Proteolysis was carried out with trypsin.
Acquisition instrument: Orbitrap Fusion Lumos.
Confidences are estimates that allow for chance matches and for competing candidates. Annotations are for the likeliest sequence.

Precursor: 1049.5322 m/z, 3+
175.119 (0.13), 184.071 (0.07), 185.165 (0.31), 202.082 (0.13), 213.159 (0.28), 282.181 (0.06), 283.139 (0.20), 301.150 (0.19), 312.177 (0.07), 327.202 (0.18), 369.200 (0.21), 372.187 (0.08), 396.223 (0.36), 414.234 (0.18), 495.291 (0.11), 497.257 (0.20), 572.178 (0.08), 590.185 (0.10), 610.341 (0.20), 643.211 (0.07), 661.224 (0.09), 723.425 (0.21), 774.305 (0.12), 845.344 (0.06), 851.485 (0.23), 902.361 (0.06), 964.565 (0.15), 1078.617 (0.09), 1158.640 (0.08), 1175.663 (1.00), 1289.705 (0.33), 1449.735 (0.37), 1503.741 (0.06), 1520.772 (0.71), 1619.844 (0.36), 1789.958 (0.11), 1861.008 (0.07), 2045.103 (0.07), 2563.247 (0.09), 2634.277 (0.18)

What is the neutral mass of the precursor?
In daltons, 3145.575, from (m/z − 1.00728) × 3.

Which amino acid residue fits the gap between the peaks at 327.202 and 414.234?
Observed 87.032, residue mass 87.032, matched to serine (S).

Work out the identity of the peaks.
y1 (175.119), y2 (312.177), y3 (369.200), y4 (497.257), y5 (610.341), y6 (723.425), y7 (851.485), y8 (964.565), y9 (1078.617), y10 (1175.663), y11 (1289.705), y12 (1449.735), y13 (1520.772), y14 (1619.844), y16 (1789.958), y19 (2045.103), y24 (2563.247), y25 (2634.277), b2 (213.159), b3 (327.202), b4 (414.234), y10-NH3 (1158.640), y13-NH3 (1503.741), b4-H2O (396.223), b5-H2O (495.291), a2 (185.165), internal-NS-H2O (184.071), internal-NS (202.082), internal-VNS-H2O (283.139), internal-VNS (301.150), internal-NSVA (372.187)

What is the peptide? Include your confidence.
LVNSVAGC[Carbamidomethyl]ADDALAGLVAC[Carbamidomethyl]NPNLQLLQGHR (99%)